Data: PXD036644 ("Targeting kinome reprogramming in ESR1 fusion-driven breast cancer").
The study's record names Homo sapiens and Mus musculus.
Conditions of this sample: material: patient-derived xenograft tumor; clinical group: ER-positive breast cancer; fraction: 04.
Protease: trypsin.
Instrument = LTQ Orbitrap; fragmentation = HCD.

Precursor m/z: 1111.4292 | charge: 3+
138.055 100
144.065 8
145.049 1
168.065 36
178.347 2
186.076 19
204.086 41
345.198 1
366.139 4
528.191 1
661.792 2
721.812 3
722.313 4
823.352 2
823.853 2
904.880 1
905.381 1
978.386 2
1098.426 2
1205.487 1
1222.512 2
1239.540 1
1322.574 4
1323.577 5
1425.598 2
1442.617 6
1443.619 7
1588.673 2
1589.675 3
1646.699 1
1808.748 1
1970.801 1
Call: [+229.1629]-DAC[+57.0215]GN[+2092.7452]GTC[+57.0215]R [probable]
Modified residues: a TMT 6/10/11-plex tag on the N-terminus, carbamidomethylation on C3, an N-glycan of composition HexNAc4Hex7Fuc1 on N5 and carbamidomethylation on C8 | Chemical formula: C123[13C]4H211N20[15N]O77S2 | Calculated monoisotopic mass: 3331.2787 Da | Precursor error: -3.9 ppm | Matched intensity: 90% | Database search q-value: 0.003 | Observed mass: 3331.266 Da
Peak annotations: {"b1": 345.198, "b7": 905.381, "oxonium HexNAc fragment": 138.055, "oxonium HexNAc fragment": 144.065, "oxonium HexNAc-2H2O": 168.065, "oxonium HexNAc-H2O": 186.076, "oxonium HexNAc": 204.086, "oxonium HexHexNAc": 366.139, "oxonium Hex2HexNAc": 528.191, "Y1^2+": 721.812, "Y2^2+": 823.352, "Y0": 1239.540, "Y1": 1442.617, "Y1+Fuc": 1588.673, "Y1^2+ iso1": 722.313, "Y2^2+ iso1": 823.853, "Y1 iso1": 1443.619, "Y1+Fuc iso1": 1589.675}